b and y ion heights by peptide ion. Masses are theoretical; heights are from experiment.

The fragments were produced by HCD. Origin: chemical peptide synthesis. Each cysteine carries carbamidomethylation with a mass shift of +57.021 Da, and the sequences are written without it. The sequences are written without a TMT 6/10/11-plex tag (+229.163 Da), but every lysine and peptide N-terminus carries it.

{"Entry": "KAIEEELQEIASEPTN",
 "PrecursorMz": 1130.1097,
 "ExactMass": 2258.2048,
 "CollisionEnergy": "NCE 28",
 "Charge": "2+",
 "m_z": [133.061, 234.108, 331.161, 460.204, 547.236, 587.428, 618.273, 658.465, 700.414, 731.357, 764.935, 771.549, 821.477, 856.995, 860.400, 900.511, 965.033, 1013.559, 1029.635, 1064.083, 1158.677, 1271.761, 1399.820, 1528.862, 1641.946, 1712.984, 1800.016, 1929.058],
 "I": [10, 80, 999, 70, 40, 30, 90, 10, 130, 40, 539, 40, 629, 739, 20, 230, 699, 40, 30, 70, 50, 80, 60, 90, 70, 40, 30, 60],
 "annotation": ["y1", "y2", "y3", "y4", "y5", "b1", "y6", "b2", "b8^2", "y7", "b9^2", "b3", "b10^2", "b11^2", "y8", "b12^2", "b13^2", "b14^2", "b5", "b15^2", "b6", "b7", "b8", "b9", "b10", "b11", "b12", "b13"]}

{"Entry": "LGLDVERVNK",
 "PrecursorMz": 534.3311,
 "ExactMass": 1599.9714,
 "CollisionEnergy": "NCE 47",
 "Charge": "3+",
 "m_z": [343.254, 373.248, 376.276, 400.276, 437.769, 487.303, 490.319, 506.803, 513.360, 544.817, 589.387, 601.359, 613.359, 628.387, 629.869, 727.455, 856.498, 874.531, 973.599, 1088.626, 1258.732],
 "I": [210, 90, 250, 310, 20, 220, 430, 40, 210, 20, 270, 20, 20, 999, 60, 130, 80, 30, 20, 50, 20],
 "annotation": ["b1", "y4^2", "y1", "b2", "y5^2", "y6^2", "y2", "b7^2", "b3", "y7^2", "y3", "y8^2", "b9^2", "b4", "y9^2", "b5", "b6", "y5", "y6", "y7", "y9"]}

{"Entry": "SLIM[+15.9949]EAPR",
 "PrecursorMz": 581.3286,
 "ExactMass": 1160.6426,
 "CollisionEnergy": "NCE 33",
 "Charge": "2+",
 "m_z": [175.119, 272.172, 317.202, 343.209, 430.286, 472.251, 543.370, 690.406, 819.448, 890.485],
 "I": [263, 210, 263, 999, 263, 53, 368, 53, 263, 210],
 "annotation": ["y1", "y2", "b1", "y3", "b2", "y4", "b3", "b4", "b5", "b6"]}

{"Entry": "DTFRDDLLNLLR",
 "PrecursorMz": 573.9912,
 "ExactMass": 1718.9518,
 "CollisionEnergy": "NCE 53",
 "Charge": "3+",
 "m_z": [175.119, 288.203, 345.197, 375.211, 401.287, 432.724, 446.245, 490.238, 515.330, 546.780, 593.313, 603.322, 628.414, 660.343, 741.498, 856.525, 971.552, 979.468, 1092.552],
 "I": [839, 110, 450, 60, 70, 170, 420, 999, 150, 140, 160, 50, 120, 90, 150, 50, 50, 40, 20],
 "annotation": ["y1", "y2", "b1", "b4^2", "y3", "b5^2", "b2", "b6^2", "y4", "b7^2", "b3", "b8^2", "y5", "b9^2", "y6", "y7", "y8", "b6", "b7"]}

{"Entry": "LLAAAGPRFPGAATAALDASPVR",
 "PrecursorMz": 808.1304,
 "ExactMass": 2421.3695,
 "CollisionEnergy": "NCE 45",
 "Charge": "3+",
 "m_z": [175.119, 343.254, 371.240, 456.338, 458.272, 490.316, 527.375, 529.309, 598.413, 644.336, 669.450, 676.406, 711.925, 726.471, 762.448, 797.967, 828.457, 833.486, 899.495, 1000.542, 1071.579, 1142.616, 1296.691, 1443.759],
 "I": [539, 749, 180, 420, 90, 110, 400, 999, 450, 70, 250, 180, 130, 370, 200, 150, 100, 150, 140, 140, 150, 80, 400, 70],
 "annotation": ["y1", "b1", "y3", "b2", "y4", "b8^2", "b3", "y5", "b4", "y6", "b5", "b12^2", "b13^2", "b6", "b14^2", "b15^2", "y8", "b16^2", "y9", "y10", "y11", "y12", "y14", "y15"]}

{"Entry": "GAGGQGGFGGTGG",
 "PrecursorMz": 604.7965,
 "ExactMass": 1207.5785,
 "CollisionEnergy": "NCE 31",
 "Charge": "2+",
 "m_z": [133.061, 234.108, 291.130, 348.151, 358.229, 415.250, 472.272, 495.220, 600.330, 609.263, 657.352, 714.373, 861.442, 918.463, 975.485, 1076.532],
 "I": [90, 190, 60, 80, 50, 50, 90, 40, 410, 20, 250, 999, 659, 440, 290, 10],
 "annotation": ["y2", "y3", "y4", "y5", "b2", "b3", "b4", "y6", "b5", "y8", "b6", "b7", "b8", "b9", "b10", "b11"]}

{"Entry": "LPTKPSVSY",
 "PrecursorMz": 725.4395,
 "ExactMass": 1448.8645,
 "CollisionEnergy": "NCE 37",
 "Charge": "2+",
 "m_z": [182.081, 269.113, 343.254, 440.307, 449.810, 498.336, 541.355, 541.852, 552.266, 554.316, 591.387, 634.903, 909.524, 1010.572, 1107.625],
 "I": [60, 50, 999, 30, 250, 10, 70, 250, 110, 30, 150, 100, 110, 40, 649],
 "annotation": ["y1", "y2", "b1", "b2", "b4^2", "b5^2", "b3", "b6^2", "y5", "y8^2", "b7^2", "b8^2", "y6", "y7", "y8"]}

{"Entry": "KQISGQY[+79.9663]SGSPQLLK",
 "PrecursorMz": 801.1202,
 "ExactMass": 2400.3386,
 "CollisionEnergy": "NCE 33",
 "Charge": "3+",
 "m_z": [294.218, 358.247, 376.276, 414.281, 414.789, 457.797, 458.305, 486.816, 489.360, 550.845, 587.428, 602.444, 672.360, 715.876, 730.502, 743.879, 744.387, 787.903, 827.555, 828.571, 900.458, 914.587, 915.603, 957.000, 971.609, 972.624, 1013.542, 1058.641, 1573.782],
 "I": [80, 180, 999, 589, 559, 50, 280, 130, 569, 519, 130, 470, 300, 250, 90, 120, 230, 539, 999, 460, 380, 150, 80, 170, 210, 120, 100, 160, 70],
 "annotation": ["b1^2", "b2^2", "y1", "y5^2", "b3^2", "y6^2", "b4^2", "b5^2", "y2", "b6^2", "b1", "y3", "b7^2", "b8^2", "y4", "y11^2", "b9^2", "b10^2", "y5", "b3", "b12^2", "y6", "b4", "b13^2", "y7", "b5", "b14^2", "y8", "y12"]}

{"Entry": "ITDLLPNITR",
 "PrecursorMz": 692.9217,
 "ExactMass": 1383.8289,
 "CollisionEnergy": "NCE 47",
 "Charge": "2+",
 "m_z": [175.119, 276.167, 343.254, 389.251, 444.302, 503.294, 559.329, 600.346, 672.413, 713.430, 785.497, 826.515, 941.541, 996.593, 1042.589],
 "I": [420, 70, 180, 40, 50, 20, 999, 210, 430, 50, 240, 240, 30, 30, 50],
 "annotation": ["y1", "y2", "b1", "y3", "b2", "y4", "b3", "y5", "b4", "y6", "b5", "y7", "y8", "b7", "y9"]}

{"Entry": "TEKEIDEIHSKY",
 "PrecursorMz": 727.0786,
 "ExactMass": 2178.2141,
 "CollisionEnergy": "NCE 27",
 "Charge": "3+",
 "m_z": [382.219, 473.784, 503.282, 530.326, 539.339, 587.840, 626.371, 652.361, 708.903, 763.430, 777.432, 820.948, 860.488, 876.514, 1005.557, 1120.584, 1174.672, 1303.715, 1416.799],
 "I": [250, 190, 100, 140, 150, 999, 529, 599, 959, 759, 529, 210, 100, 110, 579, 180, 140, 90, 210],
 "annotation": ["y4^2", "b4^2", "y6^2", "b5^2", "y2", "b6^2", "y3", "b7^2", "b8^2", "y4", "b9^2", "b10^2", "y10^2", "y5", "y6", "y7", "b6", "b7", "b8"]}

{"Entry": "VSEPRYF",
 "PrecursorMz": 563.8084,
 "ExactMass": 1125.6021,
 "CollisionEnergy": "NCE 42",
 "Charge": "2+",
 "m_z": [166.086, 329.150, 329.239, 399.737, 416.271, 485.251, 545.313, 582.303, 642.366, 798.378],
 "I": [90, 100, 350, 220, 390, 40, 989, 999, 40, 130],
 "annotation": ["y1", "y2", "b1", "b5^2", "b2", "y3", "b3", "y4", "b4", "y6"]}